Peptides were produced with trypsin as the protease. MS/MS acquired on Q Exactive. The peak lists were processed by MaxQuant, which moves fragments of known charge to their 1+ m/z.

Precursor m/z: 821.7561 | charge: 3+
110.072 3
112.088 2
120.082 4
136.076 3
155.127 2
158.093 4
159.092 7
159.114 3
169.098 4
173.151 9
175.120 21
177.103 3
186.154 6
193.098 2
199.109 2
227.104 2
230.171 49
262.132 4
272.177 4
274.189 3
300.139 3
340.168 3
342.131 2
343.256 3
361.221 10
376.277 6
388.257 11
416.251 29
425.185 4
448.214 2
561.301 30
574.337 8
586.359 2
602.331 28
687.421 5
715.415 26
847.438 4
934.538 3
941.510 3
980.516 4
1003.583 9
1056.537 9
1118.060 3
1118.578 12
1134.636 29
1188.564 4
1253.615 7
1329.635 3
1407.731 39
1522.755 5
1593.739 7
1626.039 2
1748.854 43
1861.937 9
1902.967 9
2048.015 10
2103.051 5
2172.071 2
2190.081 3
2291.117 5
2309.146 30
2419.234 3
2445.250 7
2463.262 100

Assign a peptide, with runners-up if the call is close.
(+229.16)-WWLPEDGTDK(+229.16)TDAESVR
Probability: 99%

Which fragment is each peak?
- 112.09: imm. R-NH3
- 158.09: y1-NH3+
- 159.09: imm. W
- 175.12: y1+
- 199.11: int(PE-CO)
- 227.10: int(PE)
- 230.17: intact tag
- 274.19: y2+
- 342.13: int(PED)
- 361.22: y3+
- 388.26: a1+
- 416.25: b1+
- 561.30: y5+
- 574.34: a2+
- 602.33: b2+
- 687.42: a3+
- 715.42: b3+
- 941.51: b5+
- 1056.54: b6+
- 1134.64: y8+
- 1329.64: b9+
- 1407.73: y11+
- 1522.76: y12+
- 1748.85: y14+
- 1861.94: y15+
- 1902.97: b12+
- 2048.02: y16+
- 2103.05: b14+
- 2172.07: b15-H2O+
- 2190.08: b15+
- 2463.26: precursor+

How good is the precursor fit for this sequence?
The computed m/z is 821.7567; the error is therefore -0.8 ppm.